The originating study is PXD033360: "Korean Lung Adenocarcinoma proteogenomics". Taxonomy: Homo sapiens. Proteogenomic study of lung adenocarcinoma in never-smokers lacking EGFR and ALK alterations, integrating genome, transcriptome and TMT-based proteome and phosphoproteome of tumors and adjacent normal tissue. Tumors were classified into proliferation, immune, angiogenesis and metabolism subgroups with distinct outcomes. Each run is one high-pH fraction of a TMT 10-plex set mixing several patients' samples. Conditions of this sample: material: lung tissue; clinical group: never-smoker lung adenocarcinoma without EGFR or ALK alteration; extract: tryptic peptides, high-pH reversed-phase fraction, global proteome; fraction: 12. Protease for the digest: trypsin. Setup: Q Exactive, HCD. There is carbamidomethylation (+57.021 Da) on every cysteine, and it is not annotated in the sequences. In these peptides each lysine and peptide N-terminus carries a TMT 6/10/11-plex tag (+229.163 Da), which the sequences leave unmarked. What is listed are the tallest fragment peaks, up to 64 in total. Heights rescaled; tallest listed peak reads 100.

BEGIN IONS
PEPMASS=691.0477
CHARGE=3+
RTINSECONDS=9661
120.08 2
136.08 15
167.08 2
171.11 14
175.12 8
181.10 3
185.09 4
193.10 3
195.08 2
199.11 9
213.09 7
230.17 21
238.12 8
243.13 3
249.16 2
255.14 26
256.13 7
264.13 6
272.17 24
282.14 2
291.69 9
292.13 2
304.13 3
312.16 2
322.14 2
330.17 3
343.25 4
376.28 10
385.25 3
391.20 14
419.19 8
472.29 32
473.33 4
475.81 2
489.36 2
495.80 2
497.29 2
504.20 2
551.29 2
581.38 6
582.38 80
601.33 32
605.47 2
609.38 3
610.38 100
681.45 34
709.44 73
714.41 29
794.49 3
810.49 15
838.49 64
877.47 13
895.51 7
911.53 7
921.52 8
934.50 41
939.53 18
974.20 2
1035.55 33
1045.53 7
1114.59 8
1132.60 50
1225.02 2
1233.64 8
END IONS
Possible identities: {"LD(-18.01)GLVETPTGYIESLPR": 0.90}
Mods: dehydration on D2 | Chemical formula: C91[13C]4H152N21[15N]O29 | Calculated monoisotopic mass: 2070.1200 Da | Share of listed intensity explained: 88% | Cleavages seen: 15 of 16 | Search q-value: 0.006 | Organism: Homo sapiens | Measured neutral mass: 2070.121 Da
Matched peaks: b4 610.38, a4 582.38, b5 709.44, b6 838.49, y10 1132.60, y8 934.50, a5 681.45, y9 1035.55, y5 601.33, y4 472.29, y6 714.41, y2-NH3 255.14, y2 272.17, tag ion 230.17, b7 939.53, a6 810.49, Y immonium 136.08, internal GL 171.11, y7 877.47, internal TP 199.11, y1 175.12, internal PTGY 419.19, internal PTG-H2O 238.12, b7-H2O 921.52, y10-H2O 1114.59, y11 1233.64, a7 911.53, internal PTG 256.13, b1 343.25, y3 385.25, internal TP-H2O 181.10, internal TGY-H2O 304.13, internal VET 330.17, internal IE 243.13, internal VET-H2O 312.16, b3 497.29, internal TGY 322.14